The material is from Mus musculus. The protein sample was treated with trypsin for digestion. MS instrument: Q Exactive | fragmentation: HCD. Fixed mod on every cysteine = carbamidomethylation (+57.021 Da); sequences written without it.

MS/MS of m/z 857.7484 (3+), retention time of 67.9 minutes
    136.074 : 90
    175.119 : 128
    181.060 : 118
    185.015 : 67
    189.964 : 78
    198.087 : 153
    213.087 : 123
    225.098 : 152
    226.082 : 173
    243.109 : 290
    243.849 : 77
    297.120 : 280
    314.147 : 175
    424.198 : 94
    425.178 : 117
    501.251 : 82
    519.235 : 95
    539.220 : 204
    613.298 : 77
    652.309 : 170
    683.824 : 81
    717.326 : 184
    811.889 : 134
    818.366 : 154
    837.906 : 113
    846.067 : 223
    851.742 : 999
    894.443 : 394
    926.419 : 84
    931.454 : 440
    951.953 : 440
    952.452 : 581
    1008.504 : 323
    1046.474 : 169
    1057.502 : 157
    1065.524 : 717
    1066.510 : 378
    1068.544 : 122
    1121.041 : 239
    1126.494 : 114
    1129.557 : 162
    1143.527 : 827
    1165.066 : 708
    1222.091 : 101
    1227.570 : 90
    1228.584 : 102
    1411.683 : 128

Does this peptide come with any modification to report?
No, none.

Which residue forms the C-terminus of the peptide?
Residue: arginine (R).

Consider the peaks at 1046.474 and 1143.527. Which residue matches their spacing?
Measured gap 97.053 versus residue mass 97.053: a match to proline (P).

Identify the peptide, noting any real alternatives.
  QNAQNLDLNRNFPDLTSEYYR | 99%

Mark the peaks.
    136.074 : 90 Y immonium
    175.119 : 128 y1
    181.060 : 118 unassigned
    185.015 : 67 unassigned
    189.964 : 78 unassigned
    198.087 : 153 unassigned
    213.087 : 123 internal-PD
    225.098 : 152 b2-H2O
    226.082 : 173 b2-NH3
    243.109 : 290 b2
    243.849 : 77 unassigned
    297.120 : 280 b3-NH3
    314.147 : 175 b3
    424.198 : 94 b4-H2O
    425.178 : 117 b4-NH3
    501.251 : 82 y3
    519.235 : 95 unassigned
    539.220 : 204 b5-NH3
    613.298 : 77 unassigned
    652.309 : 170 b6-NH3
    683.824 : 81 unassigned
    717.326 : 184 y5
    811.889 : 134 b14-H2O^2
    818.366 : 154 y6
    837.906 : 113 y13^2
    846.067 : 223 unassigned
    851.742 : 999 precursor-H2O^3
    894.443 : 394 y14^2
    926.419 : 84 unassigned
    931.454 : 440 y7
    951.953 : 440 y15^2
    952.452 : 581 y15^2+i
    1008.504 : 323 y16^2
    1046.474 : 169 y8
    1057.502 : 157 unassigned
    1065.524 : 717 y17^2
    1066.510 : 378 unassigned
    1068.544 : 122 unassigned
    1121.041 : 239 y18-NH3^2
    1126.494 : 114 y9-NH3
    1129.557 : 162 y18^2
    1143.527 : 827 y9
    1165.066 : 708 y19^2
    1222.091 : 101 y20^2
    1227.570 : 90 unassigned
    1228.584 : 102 unassigned
    1411.683 : 128 b12-NH3

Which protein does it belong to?
Carboxypeptidase Z (Cpz, Q8R4V4), residues 319 to 339.

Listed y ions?
y1, y3, y5, y6, y7, y8, y9, y13, y14, y15, y16, y17, y18, y19 and y20.

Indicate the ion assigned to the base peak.
m/z 851.742: precursor-H2O^3, the whole peptide after loss of water.